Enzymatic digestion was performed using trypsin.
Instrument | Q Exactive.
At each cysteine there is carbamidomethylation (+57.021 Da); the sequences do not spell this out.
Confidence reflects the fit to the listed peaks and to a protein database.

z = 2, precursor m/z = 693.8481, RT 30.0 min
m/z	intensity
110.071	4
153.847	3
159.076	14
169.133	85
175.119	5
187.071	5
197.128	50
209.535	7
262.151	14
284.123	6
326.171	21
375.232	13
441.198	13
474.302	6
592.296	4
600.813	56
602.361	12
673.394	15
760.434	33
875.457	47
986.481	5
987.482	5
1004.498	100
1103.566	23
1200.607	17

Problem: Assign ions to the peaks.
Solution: y1 at 175.12, y2 at 262.15, y3 at 375.23, y4 at 474.30, y5 at 602.36, y6 at 673.39, y7 at 760.43, y8 at 875.46, y9 at 1004.50, y10 at 1103.57, y11 at 1200.61, y11++ at 600.81, b2 at 187.07, b3 at 284.12, y9-H2O at 986.48, y9-NH3 at 987.48, y11-NH3++ at 592.30, a2 at 159.08, int PV-CO at 169.13, int PV at 197.13, int EPV at 326.17, int PVED at 441.20

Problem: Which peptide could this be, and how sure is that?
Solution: GEPVEDSAQVISR [0.99]

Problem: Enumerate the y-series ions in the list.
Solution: y1, y2, y3, y4, y5, y6, y7, y8, y9, y10 and y11.

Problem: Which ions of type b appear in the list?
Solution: b2 and b3.